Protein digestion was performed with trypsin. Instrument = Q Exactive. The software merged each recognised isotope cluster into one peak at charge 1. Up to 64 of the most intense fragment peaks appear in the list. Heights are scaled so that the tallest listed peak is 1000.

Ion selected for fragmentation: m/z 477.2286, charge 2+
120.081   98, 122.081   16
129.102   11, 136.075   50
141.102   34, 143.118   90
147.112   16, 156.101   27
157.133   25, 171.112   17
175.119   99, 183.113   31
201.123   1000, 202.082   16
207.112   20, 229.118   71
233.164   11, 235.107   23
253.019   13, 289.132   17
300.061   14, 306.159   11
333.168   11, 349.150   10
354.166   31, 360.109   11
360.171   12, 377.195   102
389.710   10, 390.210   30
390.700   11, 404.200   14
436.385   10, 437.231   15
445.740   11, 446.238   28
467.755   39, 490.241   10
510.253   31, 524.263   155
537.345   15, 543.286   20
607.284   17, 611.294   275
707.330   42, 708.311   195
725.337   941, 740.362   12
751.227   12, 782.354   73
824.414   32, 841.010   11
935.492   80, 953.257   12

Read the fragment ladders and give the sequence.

The precursor ion at m/z 477.2286 carries charge 2+, so its neutral mass is 952.443 Da.

The y ions, taken from the C-terminus, build up from water plus a proton (19.018):
y1 175.119: +156.101 = R
y2 306.159: +131.040 = M
y3 377.195: +71.036 = A
y4 524.263: +147.068 = F
y5 611.294: +87.031 = S
y6 725.337: +114.043 = N
Difference between MH+ and the last y ion: 228.11 = a gap, perhaps D + L/I, or E + V, or M + P

From these steps alone: (228.11 Da)NSFAMR.

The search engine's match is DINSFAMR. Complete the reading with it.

Gap 228.11 -> DI (228.111)
Total: 952.444 Da calculated, 952.443 Da from the precursor.

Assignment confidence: 99%
Ion assignments:
175.119: y1 +R
306.159: y2 +M
377.195: y3 +A
524.263: y4 +F
611.294: y5 +S
725.337: y6 +N
229.118: b2 +DI
289.132: y2-17
360.171: y3-17
707.330: y6-18
708.311: y6-17
354.166: y6-18^2+
201.123: a2
202.082: int(NS)
207.112: int(SF-28)
235.107: int(SF)
349.150: int(NSF)
120.081: imm(F)